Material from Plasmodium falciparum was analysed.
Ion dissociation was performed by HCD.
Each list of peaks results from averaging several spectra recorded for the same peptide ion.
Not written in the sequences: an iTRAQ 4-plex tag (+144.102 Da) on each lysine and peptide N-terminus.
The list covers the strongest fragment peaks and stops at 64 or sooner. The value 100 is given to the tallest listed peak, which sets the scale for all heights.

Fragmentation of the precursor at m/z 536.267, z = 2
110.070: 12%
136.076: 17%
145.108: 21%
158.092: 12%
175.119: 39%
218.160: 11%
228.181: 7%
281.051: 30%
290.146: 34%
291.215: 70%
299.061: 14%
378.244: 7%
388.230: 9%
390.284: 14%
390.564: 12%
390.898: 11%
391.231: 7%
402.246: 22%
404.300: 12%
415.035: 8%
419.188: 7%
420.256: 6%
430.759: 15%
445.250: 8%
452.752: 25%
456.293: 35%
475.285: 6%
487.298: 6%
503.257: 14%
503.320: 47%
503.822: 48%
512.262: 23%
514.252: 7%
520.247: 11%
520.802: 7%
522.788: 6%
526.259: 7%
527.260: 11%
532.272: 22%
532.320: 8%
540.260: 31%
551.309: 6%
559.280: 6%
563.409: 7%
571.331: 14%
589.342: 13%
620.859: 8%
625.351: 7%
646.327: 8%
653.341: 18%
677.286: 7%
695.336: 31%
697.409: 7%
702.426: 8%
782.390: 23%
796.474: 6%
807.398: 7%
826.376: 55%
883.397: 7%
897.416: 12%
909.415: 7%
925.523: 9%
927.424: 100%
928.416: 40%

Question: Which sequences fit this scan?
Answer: {"TMYLEDR": 0.99}

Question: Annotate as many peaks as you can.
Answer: 826.376 = y6, 175.119 = y1, 290.146 = y2, 695.336 = y5, 540.260 = b3, 512.262 = a3, 782.390 = b5, 532.272 = y4, 145.108 = tag ion, 653.341 = b4, 136.076 = Imm-Y, 158.092 = y1-NH3, 897.416 = b6, 527.260 = precursor-H2O 2+, 218.160 = a1, 625.351 = a4, 419.188 = y3

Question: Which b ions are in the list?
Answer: b3, b4, b5 and b6.

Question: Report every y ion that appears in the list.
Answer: y1, y2, y3, y4, y5 and y6.